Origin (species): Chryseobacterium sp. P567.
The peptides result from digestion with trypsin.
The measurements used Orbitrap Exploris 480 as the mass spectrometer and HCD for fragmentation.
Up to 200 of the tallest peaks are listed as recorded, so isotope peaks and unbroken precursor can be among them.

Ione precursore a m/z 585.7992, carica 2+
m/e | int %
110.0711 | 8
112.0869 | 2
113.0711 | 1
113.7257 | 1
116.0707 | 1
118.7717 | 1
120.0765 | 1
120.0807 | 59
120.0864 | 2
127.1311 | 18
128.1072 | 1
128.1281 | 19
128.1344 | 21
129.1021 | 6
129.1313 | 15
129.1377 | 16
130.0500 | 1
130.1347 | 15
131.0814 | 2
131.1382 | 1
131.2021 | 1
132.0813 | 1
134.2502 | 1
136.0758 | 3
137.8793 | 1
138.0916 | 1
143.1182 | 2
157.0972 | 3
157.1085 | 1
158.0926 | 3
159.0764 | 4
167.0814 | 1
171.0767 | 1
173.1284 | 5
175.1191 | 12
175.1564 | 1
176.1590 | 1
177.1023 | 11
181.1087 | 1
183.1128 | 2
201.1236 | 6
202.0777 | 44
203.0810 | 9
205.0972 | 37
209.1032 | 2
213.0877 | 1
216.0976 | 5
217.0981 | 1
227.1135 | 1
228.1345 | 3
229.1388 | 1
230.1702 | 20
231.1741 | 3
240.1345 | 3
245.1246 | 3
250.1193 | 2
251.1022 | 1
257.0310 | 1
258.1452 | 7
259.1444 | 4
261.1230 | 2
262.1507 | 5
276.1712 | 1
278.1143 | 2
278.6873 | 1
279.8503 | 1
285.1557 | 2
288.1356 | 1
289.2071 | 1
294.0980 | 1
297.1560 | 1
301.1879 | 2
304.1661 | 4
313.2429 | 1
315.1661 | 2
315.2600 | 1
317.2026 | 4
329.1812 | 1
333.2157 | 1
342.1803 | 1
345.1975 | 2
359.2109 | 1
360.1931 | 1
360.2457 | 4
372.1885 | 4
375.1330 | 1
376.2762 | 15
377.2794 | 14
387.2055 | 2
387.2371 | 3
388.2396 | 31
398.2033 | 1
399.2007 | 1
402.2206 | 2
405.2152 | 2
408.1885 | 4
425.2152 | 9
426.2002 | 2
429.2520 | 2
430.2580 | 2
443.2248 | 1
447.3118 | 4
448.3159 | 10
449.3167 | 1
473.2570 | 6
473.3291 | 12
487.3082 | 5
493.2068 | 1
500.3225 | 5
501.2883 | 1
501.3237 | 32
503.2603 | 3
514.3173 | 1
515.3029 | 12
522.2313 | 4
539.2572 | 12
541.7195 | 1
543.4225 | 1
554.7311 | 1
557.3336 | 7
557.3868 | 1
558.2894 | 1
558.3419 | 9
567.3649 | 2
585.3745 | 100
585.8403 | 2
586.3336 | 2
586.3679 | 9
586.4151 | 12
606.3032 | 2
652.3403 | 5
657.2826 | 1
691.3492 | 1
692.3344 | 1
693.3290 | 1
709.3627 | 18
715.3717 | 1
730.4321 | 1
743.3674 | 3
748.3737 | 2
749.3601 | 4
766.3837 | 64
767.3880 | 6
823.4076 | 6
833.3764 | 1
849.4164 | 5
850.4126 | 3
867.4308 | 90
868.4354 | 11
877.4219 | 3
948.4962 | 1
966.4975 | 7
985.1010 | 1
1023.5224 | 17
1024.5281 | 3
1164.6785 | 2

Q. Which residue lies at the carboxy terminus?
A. R (arginine).

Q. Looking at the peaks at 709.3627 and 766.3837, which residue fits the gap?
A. The observed gap, 57.0210, agrees with the residue mass of glycine (G), 57.0215.

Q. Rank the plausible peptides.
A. FGVTGGLNYSR
Estimated confidence: almost certain

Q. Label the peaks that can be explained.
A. immonium R-NH3 = 112.09 | immonium F = 120.08 | reporter = 127.13 | reporter = 128.13 | reporter = 128.13 | internal GV-CO = 129.10 | reporter = 129.13 | reporter = 129.14 | reporter = 130.13 | internal TG-CO = 131.08 | reporter = 131.14 | immonium Y = 136.08 | internal GV = 157.10 | y1-H2O = 157.11 | y1-NH3 = 158.09 | internal TG = 159.08 | internal VT-CO = 173.13 | y1 = 175.12 | a2 = 177.10 | internal VT-H2O = 183.11 | internal VT = 201.12 | b2 = 205.10 | internal TGG = 216.10 | internal LN = 228.13 | internal LN M+1 = 229.14 | internal GVT-H2O = 240.13 | y2-NH3 = 245.12 | internal NY-CO = 250.12 | internal YS = 251.10 | internal GVT = 258.15 | y2 = 262.15 | a3 = 276.17 | internal NY = 278.11 | internal GLN = 285.16 | b3 = 304.17 | internal GVTG = 315.17 | internal TGGL = 329.18 | b4-H2O = 387.21 | b4 = 405.22 | y3-NH3 = 408.19 | y3 = 425.22 | y10-H2O(2+) = 503.26 | y4-NH3 = 522.23 | y4 = 539.26 | y5 = 652.34 | y6-H2O = 691.35 | y6-NH3 = 692.33 | y6 = 709.36 | y7-H2O = 748.37 | y7-NH3 = 749.36 | y7 = 766.38 | y7 M+1 = 767.39 | y8-H2O = 849.42 | y8-H2O M+1 = 850.41 | y8 = 867.43 | y8 M+1 = 868.44 | y9-H2O = 948.50 | y9 = 966.50 | y10 = 1023.52 | y10 M+1 = 1024.53

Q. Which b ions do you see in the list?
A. b2, b3 and b4.